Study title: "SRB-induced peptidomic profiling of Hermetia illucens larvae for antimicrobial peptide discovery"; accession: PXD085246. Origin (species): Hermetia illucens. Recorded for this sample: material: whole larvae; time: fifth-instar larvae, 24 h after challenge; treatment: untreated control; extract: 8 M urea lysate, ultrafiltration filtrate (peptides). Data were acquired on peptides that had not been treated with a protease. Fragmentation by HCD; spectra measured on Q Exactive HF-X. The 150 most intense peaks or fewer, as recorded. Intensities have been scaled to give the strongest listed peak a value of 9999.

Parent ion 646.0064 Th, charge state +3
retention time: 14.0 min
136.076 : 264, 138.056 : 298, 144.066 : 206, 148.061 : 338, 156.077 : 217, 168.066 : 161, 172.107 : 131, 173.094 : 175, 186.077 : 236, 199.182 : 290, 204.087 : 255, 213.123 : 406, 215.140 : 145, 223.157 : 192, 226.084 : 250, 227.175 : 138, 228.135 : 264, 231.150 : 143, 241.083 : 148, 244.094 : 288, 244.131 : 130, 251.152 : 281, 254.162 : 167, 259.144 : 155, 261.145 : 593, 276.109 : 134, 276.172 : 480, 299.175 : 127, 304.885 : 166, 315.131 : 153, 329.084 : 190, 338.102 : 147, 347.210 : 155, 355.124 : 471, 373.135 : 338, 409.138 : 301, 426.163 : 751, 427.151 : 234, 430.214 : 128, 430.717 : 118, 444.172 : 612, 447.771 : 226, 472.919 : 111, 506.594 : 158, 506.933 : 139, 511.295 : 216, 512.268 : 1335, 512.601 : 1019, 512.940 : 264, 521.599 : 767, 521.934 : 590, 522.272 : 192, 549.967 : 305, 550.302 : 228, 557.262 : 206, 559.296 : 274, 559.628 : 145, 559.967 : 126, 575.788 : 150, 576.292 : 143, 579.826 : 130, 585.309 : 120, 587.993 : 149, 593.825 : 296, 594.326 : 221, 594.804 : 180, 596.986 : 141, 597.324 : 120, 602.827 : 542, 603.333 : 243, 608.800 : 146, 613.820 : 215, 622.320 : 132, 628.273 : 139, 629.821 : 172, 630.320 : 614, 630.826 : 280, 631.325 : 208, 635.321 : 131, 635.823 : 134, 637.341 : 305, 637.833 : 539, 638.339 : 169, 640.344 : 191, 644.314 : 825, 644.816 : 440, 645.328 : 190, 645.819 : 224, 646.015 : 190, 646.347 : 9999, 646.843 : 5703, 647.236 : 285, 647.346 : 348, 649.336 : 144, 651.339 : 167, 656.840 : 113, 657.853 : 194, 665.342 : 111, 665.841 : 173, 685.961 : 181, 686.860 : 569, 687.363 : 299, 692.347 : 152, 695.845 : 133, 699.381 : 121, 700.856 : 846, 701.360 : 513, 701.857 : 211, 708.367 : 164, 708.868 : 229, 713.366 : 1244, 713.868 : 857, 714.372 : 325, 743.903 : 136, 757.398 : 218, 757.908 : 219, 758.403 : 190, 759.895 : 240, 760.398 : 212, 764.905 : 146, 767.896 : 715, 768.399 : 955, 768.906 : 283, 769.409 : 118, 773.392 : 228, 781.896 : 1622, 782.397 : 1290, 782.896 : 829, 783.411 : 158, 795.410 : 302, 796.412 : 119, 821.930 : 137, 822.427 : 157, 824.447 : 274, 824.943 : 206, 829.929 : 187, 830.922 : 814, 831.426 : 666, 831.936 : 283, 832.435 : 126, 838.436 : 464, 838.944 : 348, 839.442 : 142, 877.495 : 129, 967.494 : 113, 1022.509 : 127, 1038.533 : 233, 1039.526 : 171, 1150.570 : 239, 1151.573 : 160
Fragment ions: 148.061 y1+, 261.145 y2+, 511.295 y4+, 695.845 y11++, 759.895 y12++, 795.410 y13++, 830.922 y14++, 596.986 y15+++, 276.172 b2+, 347.210 b3+, 613.820 b10++, 649.336 b11++, 713.366 b12++, 781.896 b13++, 838.436 b14++, 622.320 y5-NH3+, 821.930 y14-H2O++, 822.427 y14-NH3++, 259.144 b2-NH3+, 773.392 b13-NH3++, 829.929 b14-NH3++, 640.344 prec-NH3+++, 597.324 y15+++ isotope, 713.868 b12++ isotope, 714.372 b12++ 2nd isotope, 760.398 y12++ isotope, 782.397 b13++ isotope, 782.896 b13++ 2nd isotope, 831.426 y14++ isotope, 838.944 b14++ isotope, 839.442 b14++ 2nd isotope
Putative peptide: FKAAKEEREHAQHLIE (confidence 99%)
Chemical formula: C85H134N26O26; Calculated mass: 1934.9963 Da; Bond coverage: 11 of 15; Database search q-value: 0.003; Taxon: Hermetia illucens